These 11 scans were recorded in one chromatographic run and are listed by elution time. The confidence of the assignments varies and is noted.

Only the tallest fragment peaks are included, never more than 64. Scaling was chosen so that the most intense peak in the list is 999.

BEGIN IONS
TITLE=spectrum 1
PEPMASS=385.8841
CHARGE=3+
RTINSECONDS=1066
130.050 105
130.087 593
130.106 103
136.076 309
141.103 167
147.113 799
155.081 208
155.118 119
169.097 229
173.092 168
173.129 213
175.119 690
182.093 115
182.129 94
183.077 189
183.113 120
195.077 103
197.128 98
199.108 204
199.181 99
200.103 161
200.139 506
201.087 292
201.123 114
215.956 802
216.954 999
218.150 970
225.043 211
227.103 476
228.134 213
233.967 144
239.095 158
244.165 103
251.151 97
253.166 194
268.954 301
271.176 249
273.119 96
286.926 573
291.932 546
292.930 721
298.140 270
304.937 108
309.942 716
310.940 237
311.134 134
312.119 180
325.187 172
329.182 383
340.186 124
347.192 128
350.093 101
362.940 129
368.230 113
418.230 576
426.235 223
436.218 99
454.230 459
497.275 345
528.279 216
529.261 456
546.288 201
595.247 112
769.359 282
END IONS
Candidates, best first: {"AKAPELQAQ(deam)AK": "confident, 99%"}
Interpreted peaks:
130.087  y1-17
147.113  y1
182.129  b2-18
183.113  b2-17
200.139  b2
201.123  y2-17
218.150  y2
253.166  b3-18
271.176  b3
298.140  internal APE
329.182  y3-18
340.186  internal PEL
347.192  y3
368.230  b4
418.230  y4
426.235  internal KAPE
497.275  b5
529.261  y5-17
546.288  y5

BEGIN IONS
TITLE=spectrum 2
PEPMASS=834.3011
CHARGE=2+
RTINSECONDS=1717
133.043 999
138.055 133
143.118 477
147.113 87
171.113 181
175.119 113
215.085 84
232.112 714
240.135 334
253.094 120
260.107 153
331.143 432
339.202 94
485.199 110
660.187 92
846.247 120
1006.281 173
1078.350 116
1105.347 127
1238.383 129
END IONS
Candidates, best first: {"GIC(cam)VC(cam)GEC(cam)SC(cam)HDVD": "probable, 90%"}
Interpreted peaks:
133.043  imm(C(cam))
143.118  a2
171.113  b2
331.143  b3
485.199  y4
1078.350  y9
1238.383  y10

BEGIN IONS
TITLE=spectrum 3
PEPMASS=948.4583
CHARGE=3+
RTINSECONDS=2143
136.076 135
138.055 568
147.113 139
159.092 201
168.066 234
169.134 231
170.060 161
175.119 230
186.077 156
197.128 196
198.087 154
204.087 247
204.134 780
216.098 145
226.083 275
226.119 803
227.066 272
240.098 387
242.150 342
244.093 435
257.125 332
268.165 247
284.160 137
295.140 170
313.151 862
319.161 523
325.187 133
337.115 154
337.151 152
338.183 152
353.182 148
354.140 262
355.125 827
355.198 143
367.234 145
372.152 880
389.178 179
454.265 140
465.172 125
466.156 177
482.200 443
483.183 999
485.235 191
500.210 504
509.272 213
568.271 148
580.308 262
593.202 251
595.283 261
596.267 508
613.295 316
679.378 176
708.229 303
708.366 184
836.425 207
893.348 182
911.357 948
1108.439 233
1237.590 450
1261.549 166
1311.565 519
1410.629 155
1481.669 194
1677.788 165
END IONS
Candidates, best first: {"QDQQIIQPQSPVAVGQSKPGC(cam)YDN(deam)GK": "probable, 90%"}
Interpreted peaks:
136.076  imm(Y)
147.113  y1
169.134  internal PV-28
197.128  internal PV
204.134  y2
216.098  a2
226.083  b2-18
226.119  internal QP
227.066  b2-17
242.150  internal QI
244.093  b2
257.125  internal QQ
268.165  internal PVA
284.160  internal SPV
295.140  internal PQS-18
313.151  internal PQS
319.161  y3
354.140  b3-18
355.125  b3-17
355.198  internal SPVA
367.234  internal PVAV
372.152  b3
482.200  b4-18
483.183  b4-17
485.235  internal DQQI
500.210  b4
509.272  internal PQSPV
580.308  internal PQSPVA
593.202  internal PGC(cam)YD
595.283  b5-18
596.267  b5-17
613.295  b5
708.229  internal PGC(cam)YDN(deam)
708.366  b6-18
836.425  b7-18
893.348  y8-18
911.357  y8
1311.565  y12
1410.629  y13
1481.669  y14
1677.788  y16

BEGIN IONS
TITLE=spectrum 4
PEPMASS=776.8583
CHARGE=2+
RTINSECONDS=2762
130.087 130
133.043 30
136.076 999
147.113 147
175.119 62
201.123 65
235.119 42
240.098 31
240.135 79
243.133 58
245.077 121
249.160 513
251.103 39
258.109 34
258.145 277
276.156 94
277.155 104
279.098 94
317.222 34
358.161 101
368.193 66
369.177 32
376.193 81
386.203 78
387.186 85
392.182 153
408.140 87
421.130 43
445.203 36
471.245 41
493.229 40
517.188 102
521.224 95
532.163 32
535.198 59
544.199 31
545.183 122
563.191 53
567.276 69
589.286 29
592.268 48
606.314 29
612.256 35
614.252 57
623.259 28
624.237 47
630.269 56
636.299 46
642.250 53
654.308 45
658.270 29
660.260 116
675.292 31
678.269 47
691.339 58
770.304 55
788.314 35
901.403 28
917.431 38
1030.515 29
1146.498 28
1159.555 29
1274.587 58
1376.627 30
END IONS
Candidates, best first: {"LYDELLQSYQEK plus an aluminium ion in place of three protons (+23.958 Da), site not determined": "probable, 90%"}
Interpreted peaks:
130.087  y1-17
136.076  imm(Y)
147.113  y1
240.098  internal QE-18
249.160  a2
251.103  internal SY
258.109  internal QE
258.145  y2-18
276.156  y2
277.155  b2
279.098  internal YD
386.203  y3-18
387.186  y3-17
392.182  b3
517.188  a4
545.183  b4
567.276  y4
630.269  y10-17^2+
636.299  y5-18
654.308  y5
658.270  b5

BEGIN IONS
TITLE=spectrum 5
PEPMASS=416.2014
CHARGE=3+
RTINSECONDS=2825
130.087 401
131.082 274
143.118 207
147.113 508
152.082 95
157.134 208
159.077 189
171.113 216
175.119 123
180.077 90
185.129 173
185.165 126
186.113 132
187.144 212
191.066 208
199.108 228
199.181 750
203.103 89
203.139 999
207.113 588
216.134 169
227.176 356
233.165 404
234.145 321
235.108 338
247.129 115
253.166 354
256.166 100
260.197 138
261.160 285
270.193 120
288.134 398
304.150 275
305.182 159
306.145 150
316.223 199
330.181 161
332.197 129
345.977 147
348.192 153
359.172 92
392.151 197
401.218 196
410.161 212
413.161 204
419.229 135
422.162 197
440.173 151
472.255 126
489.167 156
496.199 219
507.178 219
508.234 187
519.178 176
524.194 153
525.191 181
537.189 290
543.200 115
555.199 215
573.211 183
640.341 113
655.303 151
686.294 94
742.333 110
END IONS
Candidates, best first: {"ASFLAAIDEASK plus an aluminium ion in place of three protons (+23.958 Da), site not determined": "probable, 90%"}
Interpreted peaks:
130.087  y1-17
131.082  a2
147.113  y1
159.077  b2
216.134  y2-18
234.145  y2
256.166  internal LAA
288.134  b3-18
305.182  y3
306.145  b3
330.181  internal SFL-18
332.197  internal FLA
348.192  internal SFL
401.218  b4-18
419.229  b4
472.255  b5-18
555.199  y5-18
573.211  y5
686.294  y6

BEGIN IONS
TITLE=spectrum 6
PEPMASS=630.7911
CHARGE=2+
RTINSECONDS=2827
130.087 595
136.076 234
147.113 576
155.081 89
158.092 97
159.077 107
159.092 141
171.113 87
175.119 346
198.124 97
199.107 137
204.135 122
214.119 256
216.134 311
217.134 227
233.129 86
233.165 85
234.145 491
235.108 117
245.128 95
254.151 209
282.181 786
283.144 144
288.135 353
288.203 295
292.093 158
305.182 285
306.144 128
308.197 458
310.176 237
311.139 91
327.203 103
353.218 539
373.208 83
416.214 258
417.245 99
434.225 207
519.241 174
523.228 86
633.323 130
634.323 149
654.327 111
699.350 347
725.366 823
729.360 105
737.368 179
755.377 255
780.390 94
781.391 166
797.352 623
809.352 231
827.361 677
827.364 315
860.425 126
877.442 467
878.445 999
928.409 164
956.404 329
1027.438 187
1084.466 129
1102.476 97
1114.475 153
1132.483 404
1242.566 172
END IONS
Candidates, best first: {"ASFLAAIDEASK plus a calcium ion in place of two protons (+37.947 Da), site not determined": "probable, 90%"}
Interpreted peaks:
130.087  y1-17
147.113  y1
159.077  b2
216.134  y2-18
234.145  y2
288.135  b3-18
305.182  y3
306.144  b3
416.214  y4-18
434.225  y4
809.352  b8-18
827.361  b8
928.409  a9
956.404  b9
1027.438  b10
1114.475  b11

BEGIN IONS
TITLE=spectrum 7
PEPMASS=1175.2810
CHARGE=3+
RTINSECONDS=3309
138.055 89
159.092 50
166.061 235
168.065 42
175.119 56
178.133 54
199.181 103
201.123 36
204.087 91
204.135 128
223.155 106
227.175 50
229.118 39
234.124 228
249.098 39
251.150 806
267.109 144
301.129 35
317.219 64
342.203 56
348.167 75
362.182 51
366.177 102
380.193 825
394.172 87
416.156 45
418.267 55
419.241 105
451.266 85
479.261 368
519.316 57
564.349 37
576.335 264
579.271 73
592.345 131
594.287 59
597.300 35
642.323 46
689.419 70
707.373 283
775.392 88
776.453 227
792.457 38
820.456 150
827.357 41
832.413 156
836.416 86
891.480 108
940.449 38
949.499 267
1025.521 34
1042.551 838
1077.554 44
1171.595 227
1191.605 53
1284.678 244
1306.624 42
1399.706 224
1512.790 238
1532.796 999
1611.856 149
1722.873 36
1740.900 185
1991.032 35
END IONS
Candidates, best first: {"EYVAQFEASALGKQLN(deam)LKLLDNWDSLGTTLGK": "possible, 55%", "EYVAQFEASALGKQ(deam)LNLKLLDNWDSLGTTLGK": "unlikely, 15%", "EYVAQ(deam)FEASALGKQLNLKLLDNWDSLGTTLGK": "unlikely, 15%", "EYVAQFEASALGKQLNLKLLDNWDSLGTTLGK isolated at M+1": "unlikely, 5%"}
Interpreted peaks, taking the likeliest candidate:
159.092  imm(W)
201.123  y4-17^2+
204.135  y2
317.219  y3
342.203  internal LN(deam)L
416.156  internal DNW
418.267  y4
519.316  y5
576.335  y6
689.419  y7
776.453  y8
891.480  y9
1077.554  y10
1191.605  y11
1306.624  y12
1532.796  y14

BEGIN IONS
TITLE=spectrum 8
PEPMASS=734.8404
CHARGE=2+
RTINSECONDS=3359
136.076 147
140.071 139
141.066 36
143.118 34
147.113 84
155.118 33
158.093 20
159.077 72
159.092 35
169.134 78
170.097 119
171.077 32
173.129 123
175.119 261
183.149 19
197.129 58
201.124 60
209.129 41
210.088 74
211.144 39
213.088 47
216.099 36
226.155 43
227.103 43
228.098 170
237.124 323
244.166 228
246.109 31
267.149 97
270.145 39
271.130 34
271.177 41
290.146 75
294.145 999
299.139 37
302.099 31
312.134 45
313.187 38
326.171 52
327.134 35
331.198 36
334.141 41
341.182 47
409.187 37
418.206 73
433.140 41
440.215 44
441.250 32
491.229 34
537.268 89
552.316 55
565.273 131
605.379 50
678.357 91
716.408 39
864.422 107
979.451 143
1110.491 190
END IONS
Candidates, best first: {"ASSIMDE(cam)LFQDR": "likely, 75%"}
Interpreted peaks:
141.066  b2-18
158.093  y1-17
159.077  b2
175.119  y1
228.098  b3-18
246.109  b3
290.146  y2
341.182  b4-18
418.206  y3
433.140  internal MDE(cam)
565.273  y4
678.357  y5
864.422  y6
979.451  y7
1110.491  y8

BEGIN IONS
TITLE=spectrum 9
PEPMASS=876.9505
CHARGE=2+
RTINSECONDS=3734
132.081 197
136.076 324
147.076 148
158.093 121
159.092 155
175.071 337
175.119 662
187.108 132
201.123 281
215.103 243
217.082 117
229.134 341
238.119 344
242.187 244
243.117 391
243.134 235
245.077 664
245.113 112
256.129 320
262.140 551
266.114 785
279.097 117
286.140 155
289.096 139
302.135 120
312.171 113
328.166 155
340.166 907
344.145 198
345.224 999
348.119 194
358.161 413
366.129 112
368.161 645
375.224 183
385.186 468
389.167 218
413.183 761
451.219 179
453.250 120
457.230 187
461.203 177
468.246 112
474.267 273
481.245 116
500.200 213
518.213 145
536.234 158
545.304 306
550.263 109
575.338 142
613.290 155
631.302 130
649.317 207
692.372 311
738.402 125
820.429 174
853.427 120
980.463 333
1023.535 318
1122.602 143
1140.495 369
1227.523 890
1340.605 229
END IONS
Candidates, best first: {"SSVDELVGIDYSLLKD": "confident, 99%"}
Interpreted peaks:
136.076  imm(Y)
147.076  a2
175.071  b2
245.113  y2-17
256.129  b3-18
262.140  y2
286.140  internal GID
302.135  internal SVD
344.145  internal VDE
348.119  internal DYS-18
358.161  internal DEL
366.129  internal DYS
375.224  y3
389.167  b4
457.230  internal VDEL
500.200  b5-18
518.213  b5
575.338  y5
613.290  b6-18
738.402  y6
853.427  y7
1023.535  y9
1122.602  y10

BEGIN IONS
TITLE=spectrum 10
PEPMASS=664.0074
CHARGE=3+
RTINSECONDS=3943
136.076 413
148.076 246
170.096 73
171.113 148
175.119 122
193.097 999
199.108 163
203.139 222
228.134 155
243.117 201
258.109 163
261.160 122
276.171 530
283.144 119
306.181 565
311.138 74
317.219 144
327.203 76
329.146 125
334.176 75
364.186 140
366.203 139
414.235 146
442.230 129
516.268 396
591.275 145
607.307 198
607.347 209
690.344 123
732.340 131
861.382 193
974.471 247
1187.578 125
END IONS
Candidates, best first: {"(cam)-YLQEVINVLETDGHFR": "likely, 75%"}
Interpreted peaks:
136.076  imm(Y)
175.119  y1
193.097  a1
228.134  internal IN
258.109  internal QE
306.181  a2
327.203  internal VIN
334.176  b2
516.268  y4
591.275  b4
690.344  b5
732.340  y6
861.382  y7
974.471  y8
1187.578  y10

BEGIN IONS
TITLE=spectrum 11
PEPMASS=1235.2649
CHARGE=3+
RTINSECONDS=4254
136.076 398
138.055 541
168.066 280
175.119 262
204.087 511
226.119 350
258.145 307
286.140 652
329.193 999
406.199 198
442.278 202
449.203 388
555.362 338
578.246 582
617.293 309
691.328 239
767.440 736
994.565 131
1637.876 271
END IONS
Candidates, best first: {"(cam)-VEYELSEEGDEPQYLDLPSTATSVNIPDLLPGR": "possible, 40%"}
Interpreted peaks:
136.076  imm(Y)
175.119  y1
226.119  internal PQ
258.145  a2
286.140  b2
329.193  y3
406.199  internal YEL
442.278  y4
449.203  b3
555.362  y5
578.246  b4
617.293  internal PQYLD
691.328  b5
767.440  y7
994.565  y9
1637.876  y16

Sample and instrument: The sample is from Equus caballus. The study profiles the equine synovial fluid proteome to find protein markers that separate septic from non-septic joint disease, and osteoarthritis from osteochondrosis. Synovial fluid from clinically diagnosed horses and from healthy abattoir joints was compared by label-free quantitative proteomics. The runs here cover the healthy, osteoarthritis and osteochondrosis groups. Digestion: trypsin. The instrument in this experiment was Q Exactive.